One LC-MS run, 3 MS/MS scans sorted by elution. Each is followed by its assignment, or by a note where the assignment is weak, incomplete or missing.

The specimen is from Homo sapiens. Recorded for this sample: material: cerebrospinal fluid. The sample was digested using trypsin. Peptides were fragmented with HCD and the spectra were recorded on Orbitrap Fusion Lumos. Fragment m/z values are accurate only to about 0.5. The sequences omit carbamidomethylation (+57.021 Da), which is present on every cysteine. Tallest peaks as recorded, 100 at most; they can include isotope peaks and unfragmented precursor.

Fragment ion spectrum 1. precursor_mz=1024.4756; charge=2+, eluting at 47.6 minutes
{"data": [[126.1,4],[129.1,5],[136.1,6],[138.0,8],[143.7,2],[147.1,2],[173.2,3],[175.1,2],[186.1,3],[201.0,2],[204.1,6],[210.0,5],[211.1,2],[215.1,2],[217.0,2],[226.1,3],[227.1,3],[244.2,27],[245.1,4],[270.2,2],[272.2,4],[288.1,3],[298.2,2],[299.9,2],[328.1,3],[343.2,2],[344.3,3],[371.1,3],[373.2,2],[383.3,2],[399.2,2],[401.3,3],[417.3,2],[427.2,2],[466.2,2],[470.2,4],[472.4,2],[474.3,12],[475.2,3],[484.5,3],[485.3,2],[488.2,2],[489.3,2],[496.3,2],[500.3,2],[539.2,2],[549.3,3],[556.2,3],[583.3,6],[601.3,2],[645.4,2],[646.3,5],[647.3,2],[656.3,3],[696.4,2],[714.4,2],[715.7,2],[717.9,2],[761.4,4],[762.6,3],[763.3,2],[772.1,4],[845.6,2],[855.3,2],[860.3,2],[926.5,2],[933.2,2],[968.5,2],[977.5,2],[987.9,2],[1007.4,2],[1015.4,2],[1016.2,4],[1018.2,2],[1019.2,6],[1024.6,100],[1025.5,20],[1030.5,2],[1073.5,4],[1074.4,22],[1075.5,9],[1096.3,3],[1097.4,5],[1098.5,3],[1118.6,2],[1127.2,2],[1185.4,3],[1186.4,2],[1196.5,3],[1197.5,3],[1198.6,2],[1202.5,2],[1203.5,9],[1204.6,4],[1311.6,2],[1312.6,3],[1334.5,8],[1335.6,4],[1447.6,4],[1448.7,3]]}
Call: TVSEALLMEPTDDGN[+0.9840]TTPR - 98%
Peak assignments: y10 at 1074.4; y4 at 474.3; y11 at 1203.5; y10 isotope at 1075.5; y12 at 1334.5; b6-H2O at 583.3; y6 at 646.3; y11 isotope at 1204.6; y13 at 1447.6; y7 at 761.4; b5-H2O at 470.2; y12 isotope at 1335.6; y2 at 272.2; b3 at 288.1; a2 at 173.2; y4 isotope at 475.2; y13 isotope at 1448.7; b5 at 488.2; y6 isotope at 647.3; y3 at 373.2; b7-H2O at 696.4; b6 at 601.3; y1 at 175.1; parent-H2O++ at 1015.4; b3-H2O at 270.2; b4-H2O at 399.2; b2 at 201.0; y9 at 977.5; b7 at 714.4; b4 at 417.3

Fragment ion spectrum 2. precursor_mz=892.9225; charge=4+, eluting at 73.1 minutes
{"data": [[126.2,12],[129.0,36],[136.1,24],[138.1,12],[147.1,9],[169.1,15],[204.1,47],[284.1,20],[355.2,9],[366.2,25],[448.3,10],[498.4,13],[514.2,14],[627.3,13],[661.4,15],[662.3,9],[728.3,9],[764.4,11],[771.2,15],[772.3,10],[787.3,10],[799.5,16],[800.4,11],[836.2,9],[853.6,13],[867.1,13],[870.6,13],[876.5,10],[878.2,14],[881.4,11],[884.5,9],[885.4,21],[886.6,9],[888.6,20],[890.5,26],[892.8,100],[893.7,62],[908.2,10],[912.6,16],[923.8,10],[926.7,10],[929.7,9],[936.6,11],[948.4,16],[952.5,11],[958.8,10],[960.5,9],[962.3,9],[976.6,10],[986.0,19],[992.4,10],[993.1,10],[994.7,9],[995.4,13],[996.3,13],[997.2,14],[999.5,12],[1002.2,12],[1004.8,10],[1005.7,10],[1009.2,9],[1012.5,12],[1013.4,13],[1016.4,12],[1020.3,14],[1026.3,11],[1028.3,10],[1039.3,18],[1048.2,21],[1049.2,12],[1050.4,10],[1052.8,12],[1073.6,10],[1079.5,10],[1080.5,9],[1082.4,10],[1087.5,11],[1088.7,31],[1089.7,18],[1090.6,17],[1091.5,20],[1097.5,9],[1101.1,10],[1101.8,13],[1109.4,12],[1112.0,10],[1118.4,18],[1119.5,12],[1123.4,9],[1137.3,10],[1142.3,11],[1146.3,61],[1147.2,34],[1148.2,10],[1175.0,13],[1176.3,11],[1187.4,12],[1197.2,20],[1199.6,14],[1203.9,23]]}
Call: HNVYIN[+0.9840]GITYTPVSSTNEKDMYSFLEDMGLK as its M+1 isotope - 85%
Peak assignments: y20++ at 1146.3; y1-H2O at 129.0; imm(Y) at 136.1; y18++ at 1048.2; parent-H2O++++ at 888.6; b20++ at 1118.4; b8 at 912.6; b7 at 799.5; b4 at 514.2; b9 at 1013.4; y8 at 952.5; y17++ at 1004.8; y4 at 448.3; y1 at 147.1

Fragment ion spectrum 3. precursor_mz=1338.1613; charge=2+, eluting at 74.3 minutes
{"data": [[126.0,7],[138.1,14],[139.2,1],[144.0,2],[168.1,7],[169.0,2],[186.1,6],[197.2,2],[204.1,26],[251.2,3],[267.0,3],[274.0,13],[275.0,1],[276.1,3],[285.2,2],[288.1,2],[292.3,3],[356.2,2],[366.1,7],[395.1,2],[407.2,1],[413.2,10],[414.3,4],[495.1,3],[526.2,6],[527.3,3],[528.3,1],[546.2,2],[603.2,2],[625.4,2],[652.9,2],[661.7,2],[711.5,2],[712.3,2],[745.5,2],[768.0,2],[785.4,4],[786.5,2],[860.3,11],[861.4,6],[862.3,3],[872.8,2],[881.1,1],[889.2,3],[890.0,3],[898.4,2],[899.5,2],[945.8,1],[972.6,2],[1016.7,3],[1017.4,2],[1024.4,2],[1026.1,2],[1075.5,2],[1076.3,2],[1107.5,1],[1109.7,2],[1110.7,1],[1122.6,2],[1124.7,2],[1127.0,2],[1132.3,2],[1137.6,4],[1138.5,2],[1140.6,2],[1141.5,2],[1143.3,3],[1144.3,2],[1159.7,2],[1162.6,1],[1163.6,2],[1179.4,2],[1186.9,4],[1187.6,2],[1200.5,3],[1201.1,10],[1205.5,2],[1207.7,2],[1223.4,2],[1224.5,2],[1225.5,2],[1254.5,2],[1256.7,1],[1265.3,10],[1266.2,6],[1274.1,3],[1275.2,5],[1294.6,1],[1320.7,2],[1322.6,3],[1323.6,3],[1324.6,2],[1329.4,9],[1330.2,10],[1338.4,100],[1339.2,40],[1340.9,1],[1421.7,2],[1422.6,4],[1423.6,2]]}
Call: RMPCAEDYLSVVLNQ[+0.9840]LCVLHEK - 65%; RMPCAEDYLSVVLN[+0.9840]QLCVLHEK - 15%
Peak assignments, taking the likeliest candidate: b7 at 860.3; y3 at 413.2; b21++ at 1265.3; parent-H2O++ at 1329.4; y4 at 526.2; b7 isotope at 861.4; y3 isotope at 414.3; y6 at 785.4; y2 at 276.1; b11 at 1322.6; y5 at 625.4; y3-H2O at 395.1; b12 at 1421.7; y10 at 1254.5; y6 isotope at 786.5; b2 at 288.1; y7 at 898.4; b10-H2O at 1205.5; b6 at 745.5; b10 at 1223.4; a11 at 1294.6